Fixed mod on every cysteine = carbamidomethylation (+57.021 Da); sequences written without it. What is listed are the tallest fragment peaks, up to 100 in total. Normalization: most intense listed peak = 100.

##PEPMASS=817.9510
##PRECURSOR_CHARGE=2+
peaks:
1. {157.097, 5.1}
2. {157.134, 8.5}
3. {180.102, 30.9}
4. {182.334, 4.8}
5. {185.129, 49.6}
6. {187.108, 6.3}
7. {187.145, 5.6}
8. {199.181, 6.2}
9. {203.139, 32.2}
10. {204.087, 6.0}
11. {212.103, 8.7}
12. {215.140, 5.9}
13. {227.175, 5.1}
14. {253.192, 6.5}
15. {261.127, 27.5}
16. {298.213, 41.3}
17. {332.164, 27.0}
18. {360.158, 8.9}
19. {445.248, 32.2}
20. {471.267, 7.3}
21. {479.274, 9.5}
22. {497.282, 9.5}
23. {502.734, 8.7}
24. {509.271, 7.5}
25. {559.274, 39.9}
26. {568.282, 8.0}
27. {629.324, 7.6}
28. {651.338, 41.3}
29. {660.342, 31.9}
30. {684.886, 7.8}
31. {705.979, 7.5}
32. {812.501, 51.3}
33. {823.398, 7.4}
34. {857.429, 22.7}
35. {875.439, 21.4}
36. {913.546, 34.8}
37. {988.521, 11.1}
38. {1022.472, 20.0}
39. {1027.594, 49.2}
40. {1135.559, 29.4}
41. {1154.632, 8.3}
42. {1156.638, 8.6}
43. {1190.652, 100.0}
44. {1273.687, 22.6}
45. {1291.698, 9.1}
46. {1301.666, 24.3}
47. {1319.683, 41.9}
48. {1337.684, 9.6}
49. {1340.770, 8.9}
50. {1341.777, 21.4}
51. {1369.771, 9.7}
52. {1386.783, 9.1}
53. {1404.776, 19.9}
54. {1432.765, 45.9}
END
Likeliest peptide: LALM(ox)YNTPRAATIIA [0.99]
Elemental formula: C73H123N19O21S | Precursor mass error: +0.8 ppm | Intensity explained: 69% | Protein's organism: Mus musculus | Neutral mass: 1633.887 Da | Stretches of unproven order: L1-A2, P8-T12, I14-A15
What each peak is: a2 (157.134), b2 (185.129), int(TI-CO) (187.145), int(II-CO) (199.181), y2 (203.139), int(TI) (215.140), int(II) (227.175), int(LM(ox)) (261.127), b3 (298.213), int(ALM(ox)) (332.164), b4 (445.248), int(PRAAT) (497.282), b12-H2O^2+ (651.338), b12^2+ (660.342), y8 (812.501), b7 (823.398), y9 (913.546), y10 (1027.594), b11-CH4SO (1154.632), y11 (1190.652), y12-CH4SO (1273.687), b12-H2O (1301.666), b12 (1319.683), y12 (1337.684), y13-CH4SO (1386.783), a13 (1404.776), b13 (1432.765)

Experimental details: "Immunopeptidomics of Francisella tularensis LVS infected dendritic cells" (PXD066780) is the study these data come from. The experiment did not involve protease digestion of the sample. Data were collected on Q Exactive.